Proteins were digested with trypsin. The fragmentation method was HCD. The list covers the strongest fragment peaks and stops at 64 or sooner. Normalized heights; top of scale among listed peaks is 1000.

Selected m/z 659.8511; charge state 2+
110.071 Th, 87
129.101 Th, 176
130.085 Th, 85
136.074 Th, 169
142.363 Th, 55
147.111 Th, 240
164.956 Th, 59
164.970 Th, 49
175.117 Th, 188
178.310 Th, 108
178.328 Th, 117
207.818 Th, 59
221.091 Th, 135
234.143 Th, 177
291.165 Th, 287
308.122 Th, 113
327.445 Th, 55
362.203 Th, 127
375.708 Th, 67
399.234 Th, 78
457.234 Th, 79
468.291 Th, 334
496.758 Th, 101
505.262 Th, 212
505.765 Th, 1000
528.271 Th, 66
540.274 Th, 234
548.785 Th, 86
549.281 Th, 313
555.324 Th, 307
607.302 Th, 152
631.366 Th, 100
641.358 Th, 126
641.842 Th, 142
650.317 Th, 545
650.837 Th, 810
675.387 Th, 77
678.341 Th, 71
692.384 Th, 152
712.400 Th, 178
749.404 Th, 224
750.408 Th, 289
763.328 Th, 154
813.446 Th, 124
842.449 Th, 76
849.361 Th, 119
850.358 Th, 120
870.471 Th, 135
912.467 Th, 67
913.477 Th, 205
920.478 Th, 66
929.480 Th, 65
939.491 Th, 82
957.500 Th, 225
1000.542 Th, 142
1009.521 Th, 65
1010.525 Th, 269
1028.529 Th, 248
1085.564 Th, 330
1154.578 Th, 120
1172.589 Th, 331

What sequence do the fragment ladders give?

Precursor m/z = 659.8511, charge = 2+, neutral mass = 1317.688 Da.

y-ion ladder, read starting at the C-terminus, from H2O plus a proton (19.018):
y1 147.111: +128.093 = K
y2 234.143: +87.032 = S
y3 291.165: +57.022 = G
y4 362.203: +71.038 = A
y(n) 607.302: +245.099 = perhaps M + N (order unknown)
y(n) 678.341: +71.039 = A
y(n) 920.478: +242.137 = perhaps E + L/I, or K + N (order unknown)
What remains between the final y ion and the whole peptide (MH+)? 398.22 = a gap of unknown composition

b ladder as read from the N-terminus, with a proton (1.007) as the base:
b(n) 399.234: +398.227 = a gap of unknown composition
b(n) 528.271: +129.037 = E
b(n) 641.358: +113.087 = L/I
b(n) 712.400: +71.042 = A
b(n) 813.446: +101.046 = T
b(n) 870.471: +57.025 = G
b(n) 957.500: +87.029 = S
b(n) 1028.529: +71.029 = A
b(n) 1085.564: +57.035 = G
b(n) 1172.589: +87.025 = S
What remains between the final b ion and the whole peptide (MH+, less water)? 128.10 = K

Sequence with mass gaps: [398.227]ELATGSAGSK. L = Leu or Ile.

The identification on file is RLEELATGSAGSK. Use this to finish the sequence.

RLE accounts for the 398.227 gap (calc. 398.228).
The peptide's calculated mass is 1317.689 Da.

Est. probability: 99%
Labelled peaks: {"505.765": "b10-H2O^2+", "650.837": "precursor-H2O^2+", "1172.589": "b12", "1085.564": "b11", "291.165": "y3", "1010.525": "b10-H2O", "1028.529": "b10", "147.111": "y1", "957.500": "b9", "712.400": "b6", "234.143": "y2", "129.101": "y1-H2O", "607.302": "y7", "1000.542": "a10", "870.471": "b8", "362.203": "y4", "641.358": "b5", "813.446": "b7", "1154.578": "b12-H2O", "130.085": "y1-NH3", "939.491": "b9-H2O", "399.234": "b3", "678.341": "y8", "528.271": "b4", "920.478": "y10"}
Probable co-eluting peptide: YGSPYGHSPPVR, charge 2, m/z 658.82; its peaks: y1 175.117, b2 221.091, b3 308.122, y4 468.291, y5 555.324, y6 692.384, y7 749.404, y8 912.467, y9 1009.521